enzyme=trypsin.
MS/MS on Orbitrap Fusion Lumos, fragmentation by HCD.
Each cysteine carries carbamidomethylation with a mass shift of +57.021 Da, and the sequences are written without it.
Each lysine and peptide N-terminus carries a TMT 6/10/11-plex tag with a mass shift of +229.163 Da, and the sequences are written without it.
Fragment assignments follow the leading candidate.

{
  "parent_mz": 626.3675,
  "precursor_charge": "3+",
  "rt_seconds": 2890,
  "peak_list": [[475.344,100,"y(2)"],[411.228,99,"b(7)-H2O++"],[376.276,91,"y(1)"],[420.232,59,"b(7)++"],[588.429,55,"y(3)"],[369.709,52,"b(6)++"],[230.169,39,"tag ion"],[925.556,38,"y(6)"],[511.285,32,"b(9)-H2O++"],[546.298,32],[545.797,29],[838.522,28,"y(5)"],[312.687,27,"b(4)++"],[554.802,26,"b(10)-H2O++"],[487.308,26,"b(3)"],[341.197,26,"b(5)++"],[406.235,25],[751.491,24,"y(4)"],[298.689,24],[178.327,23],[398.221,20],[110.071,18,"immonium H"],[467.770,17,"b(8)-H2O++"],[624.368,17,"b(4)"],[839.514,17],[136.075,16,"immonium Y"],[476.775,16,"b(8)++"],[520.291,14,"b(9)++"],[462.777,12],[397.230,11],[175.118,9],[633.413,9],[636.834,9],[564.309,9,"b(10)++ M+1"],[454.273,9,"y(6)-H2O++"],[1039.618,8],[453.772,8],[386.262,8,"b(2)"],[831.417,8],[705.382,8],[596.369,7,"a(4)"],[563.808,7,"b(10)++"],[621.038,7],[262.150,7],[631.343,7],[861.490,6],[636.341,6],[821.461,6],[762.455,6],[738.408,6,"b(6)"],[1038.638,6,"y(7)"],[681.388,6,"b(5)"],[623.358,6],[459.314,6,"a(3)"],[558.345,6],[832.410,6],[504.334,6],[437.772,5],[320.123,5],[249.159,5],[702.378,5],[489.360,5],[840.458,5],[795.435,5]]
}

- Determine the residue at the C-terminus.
  The residue is lysine (K).

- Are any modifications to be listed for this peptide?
  No modification to report.

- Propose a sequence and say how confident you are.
  #1 VGTHGGTLSSYIVK | confident, 99%

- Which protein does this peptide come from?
  WD repeat-containing protein 70 (WDR70, Q9NW82), residues 577 to 590.